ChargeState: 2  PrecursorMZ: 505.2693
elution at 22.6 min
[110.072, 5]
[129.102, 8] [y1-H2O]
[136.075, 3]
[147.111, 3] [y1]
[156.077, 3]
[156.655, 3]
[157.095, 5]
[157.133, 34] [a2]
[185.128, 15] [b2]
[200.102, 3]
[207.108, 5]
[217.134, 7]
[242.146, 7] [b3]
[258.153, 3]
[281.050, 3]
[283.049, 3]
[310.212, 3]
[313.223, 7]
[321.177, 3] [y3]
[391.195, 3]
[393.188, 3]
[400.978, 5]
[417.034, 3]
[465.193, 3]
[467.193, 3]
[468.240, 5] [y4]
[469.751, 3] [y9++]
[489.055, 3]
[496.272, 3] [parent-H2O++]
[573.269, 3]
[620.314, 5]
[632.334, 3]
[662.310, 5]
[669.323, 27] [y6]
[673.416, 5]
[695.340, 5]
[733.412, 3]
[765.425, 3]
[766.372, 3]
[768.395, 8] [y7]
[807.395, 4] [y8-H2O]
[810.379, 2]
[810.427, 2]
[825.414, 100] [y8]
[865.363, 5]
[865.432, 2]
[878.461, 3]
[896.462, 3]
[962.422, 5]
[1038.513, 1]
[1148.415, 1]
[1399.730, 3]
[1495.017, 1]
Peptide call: AIGVSNFSSK
Confidence: almost certain
Next best: none in contention
Elemental formula: C44H72N12O15
Monoisotopic mass: 1008.5240 Da
Matched intensity: 60%
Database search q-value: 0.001

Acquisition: The sample derives from Cicer arietinum. Cleavage enzyme: trypsin. Instrument | TripleTOF 6600.